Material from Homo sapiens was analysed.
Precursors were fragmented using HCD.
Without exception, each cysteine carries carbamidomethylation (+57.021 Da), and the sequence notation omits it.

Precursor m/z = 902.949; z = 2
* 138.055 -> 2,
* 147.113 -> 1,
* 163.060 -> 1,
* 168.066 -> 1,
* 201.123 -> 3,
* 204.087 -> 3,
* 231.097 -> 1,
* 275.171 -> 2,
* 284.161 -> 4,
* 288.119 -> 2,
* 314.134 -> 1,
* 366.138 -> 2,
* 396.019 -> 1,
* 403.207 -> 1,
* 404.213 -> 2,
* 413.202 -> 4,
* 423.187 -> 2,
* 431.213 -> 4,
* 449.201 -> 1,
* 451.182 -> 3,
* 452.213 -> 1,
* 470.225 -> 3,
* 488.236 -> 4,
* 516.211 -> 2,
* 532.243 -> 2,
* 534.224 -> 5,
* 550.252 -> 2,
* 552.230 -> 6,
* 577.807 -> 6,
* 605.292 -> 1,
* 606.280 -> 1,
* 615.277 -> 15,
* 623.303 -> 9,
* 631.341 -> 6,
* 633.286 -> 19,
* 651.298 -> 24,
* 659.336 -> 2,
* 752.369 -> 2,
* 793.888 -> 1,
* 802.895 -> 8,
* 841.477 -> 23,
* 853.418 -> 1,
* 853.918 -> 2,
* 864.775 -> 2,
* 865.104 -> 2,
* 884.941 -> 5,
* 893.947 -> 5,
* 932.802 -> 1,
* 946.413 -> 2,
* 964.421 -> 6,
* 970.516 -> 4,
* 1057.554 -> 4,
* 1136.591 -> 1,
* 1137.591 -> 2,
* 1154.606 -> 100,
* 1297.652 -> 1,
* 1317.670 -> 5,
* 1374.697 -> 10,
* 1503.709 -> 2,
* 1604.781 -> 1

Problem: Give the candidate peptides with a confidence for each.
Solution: VTTEGYPSEPLGGLEQK - firm

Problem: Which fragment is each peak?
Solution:
1154.606,y11
651.298,b6
841.477,y8
633.286,b6-H2O
1374.697,y13
623.303,a6
802.895,y15^2
631.341,y6
577.807,y11^2
964.421,b9
1317.670,y12
893.947,precursor-H2O^2
284.161,b3-H2O
488.236,b5
1057.554,y10
431.213,b4
413.202,b4-H2O
970.516,y9
451.182,TEGY internal
470.225,b5-H2O
201.123,b2
752.369,y14^2
404.213,y3
946.413,b9-H2O
659.336,y12^2
288.119,TEG internal
853.918,y16^2 isotope
275.171,y2
147.113,y1
231.097,TE internal
1136.591,y11-H2O
314.134,PSE internal
853.418,y16^2
793.888,y15-H2O^2
1604.781,y15

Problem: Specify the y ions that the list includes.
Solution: y1, y2, y3, y6, y8, y9, y10, y11, y12, y13, y14, y15 and y16.